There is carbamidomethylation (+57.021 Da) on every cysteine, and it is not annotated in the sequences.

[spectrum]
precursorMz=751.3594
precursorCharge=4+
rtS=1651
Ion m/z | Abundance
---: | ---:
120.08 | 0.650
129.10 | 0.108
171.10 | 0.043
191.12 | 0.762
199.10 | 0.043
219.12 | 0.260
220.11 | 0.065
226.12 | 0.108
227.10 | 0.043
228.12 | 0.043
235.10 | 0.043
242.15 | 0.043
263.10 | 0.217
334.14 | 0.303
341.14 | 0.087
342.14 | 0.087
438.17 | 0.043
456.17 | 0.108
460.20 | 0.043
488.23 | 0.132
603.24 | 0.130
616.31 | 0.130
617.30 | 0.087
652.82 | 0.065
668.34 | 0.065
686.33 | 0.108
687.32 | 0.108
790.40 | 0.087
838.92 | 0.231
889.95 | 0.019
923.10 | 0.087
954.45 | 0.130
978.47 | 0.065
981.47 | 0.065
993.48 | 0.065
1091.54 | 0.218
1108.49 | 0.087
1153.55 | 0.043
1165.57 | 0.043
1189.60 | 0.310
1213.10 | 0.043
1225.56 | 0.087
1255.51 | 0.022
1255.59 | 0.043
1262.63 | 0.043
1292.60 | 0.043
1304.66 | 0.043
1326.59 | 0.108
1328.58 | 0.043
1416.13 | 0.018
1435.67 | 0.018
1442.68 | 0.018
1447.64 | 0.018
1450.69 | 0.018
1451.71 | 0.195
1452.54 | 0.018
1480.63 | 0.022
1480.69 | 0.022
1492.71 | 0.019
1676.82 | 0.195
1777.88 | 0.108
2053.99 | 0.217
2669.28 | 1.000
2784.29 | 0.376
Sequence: AFDPENFKFETPQFDARFPNQNQSK
Confidence: fairly high, 90%
Other possibilities: none in contention
Chemical formula: C136H192N36O42
Calculated mass: 3001.3995 Da
Error: +3.0 ppm
Explained intensity: 74%
Observed mass: 3001.408 Da
Residues whose order the peaks leave open: A1-F2, P4-F7, F9-E10, A16-K25
Peak assignments: y22 (2669.28), a2 (191.12), imm F (120.08), y23 (2784.29), y10 (1189.60), b3 (334.14), b2 (219.12), y14++ (838.92), y18++ (1091.54), int(FD) (263.10), y17 (2053.99), y12 (1451.71), y14 (1676.82), int(PENFK) (616.31), y1-H2O (129.10), int(PQ) (226.12), int(DPEN) (456.17), b11 (1326.59), y15 (1777.88), y13++ (790.40), b10 (1225.56), y11++ (652.82), int(PE) (227.10), y20-H2O++ (1213.10), b21-NH3++ (1255.59), y11 (1304.66)

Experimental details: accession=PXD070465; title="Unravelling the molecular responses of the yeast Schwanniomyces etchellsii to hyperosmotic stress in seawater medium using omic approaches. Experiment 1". Sample conditions: organism: Schwanniomyces etchellsii; strain: CECT 11406; material: yeast cells. Protein cleavage by trypsin. Spectrometer: TripleTOF 6600+.